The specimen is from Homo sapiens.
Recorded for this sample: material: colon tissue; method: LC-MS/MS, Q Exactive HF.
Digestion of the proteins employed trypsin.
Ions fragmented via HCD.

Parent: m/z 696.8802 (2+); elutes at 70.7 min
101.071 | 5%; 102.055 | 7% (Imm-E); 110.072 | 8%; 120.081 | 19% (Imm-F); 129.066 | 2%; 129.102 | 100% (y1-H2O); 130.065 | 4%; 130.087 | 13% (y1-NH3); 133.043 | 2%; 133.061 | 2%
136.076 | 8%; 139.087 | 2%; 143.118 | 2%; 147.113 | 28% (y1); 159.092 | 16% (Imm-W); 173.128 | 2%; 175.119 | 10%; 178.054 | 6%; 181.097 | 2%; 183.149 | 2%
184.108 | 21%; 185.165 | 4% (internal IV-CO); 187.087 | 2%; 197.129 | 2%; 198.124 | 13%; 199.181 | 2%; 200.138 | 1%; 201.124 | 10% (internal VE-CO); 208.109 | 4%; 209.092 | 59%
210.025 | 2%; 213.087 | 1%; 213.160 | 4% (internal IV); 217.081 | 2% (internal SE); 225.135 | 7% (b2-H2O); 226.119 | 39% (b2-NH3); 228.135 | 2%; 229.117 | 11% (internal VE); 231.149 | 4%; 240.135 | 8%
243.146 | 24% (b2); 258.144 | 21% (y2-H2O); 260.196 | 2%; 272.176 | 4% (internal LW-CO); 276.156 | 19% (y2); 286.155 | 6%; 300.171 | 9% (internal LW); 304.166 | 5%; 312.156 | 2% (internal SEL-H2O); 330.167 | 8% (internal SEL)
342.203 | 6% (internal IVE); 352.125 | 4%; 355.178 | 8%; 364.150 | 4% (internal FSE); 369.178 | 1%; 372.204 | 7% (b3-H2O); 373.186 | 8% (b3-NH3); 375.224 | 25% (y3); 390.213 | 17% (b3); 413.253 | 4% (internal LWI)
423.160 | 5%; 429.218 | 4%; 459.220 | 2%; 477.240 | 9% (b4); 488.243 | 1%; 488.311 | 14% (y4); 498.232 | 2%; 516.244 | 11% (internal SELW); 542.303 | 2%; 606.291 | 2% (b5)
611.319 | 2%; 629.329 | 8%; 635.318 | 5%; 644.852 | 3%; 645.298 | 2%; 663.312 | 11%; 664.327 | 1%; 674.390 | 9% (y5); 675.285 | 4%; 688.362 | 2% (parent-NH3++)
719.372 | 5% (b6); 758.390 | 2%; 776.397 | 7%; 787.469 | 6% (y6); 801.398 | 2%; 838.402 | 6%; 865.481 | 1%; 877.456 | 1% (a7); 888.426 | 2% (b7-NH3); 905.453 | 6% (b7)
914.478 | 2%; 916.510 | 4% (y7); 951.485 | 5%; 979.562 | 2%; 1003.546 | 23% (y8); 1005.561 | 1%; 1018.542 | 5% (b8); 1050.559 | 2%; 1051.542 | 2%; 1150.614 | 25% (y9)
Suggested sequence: NKFSELWIVEK
ID confidence: 99%
Mods: none | Molecular formula: C66H101N15O18 | Monoisotopic mass: 1391.7449 Da | Precursor mass error: +0.7 ppm | Share of listed intensity explained: 66% | Protein: Antiviral innate immune response receptor RIG-I (RIGI, O95786) | Taxon: Homo sapiens | Order not fixed by the main ion series: N1-K2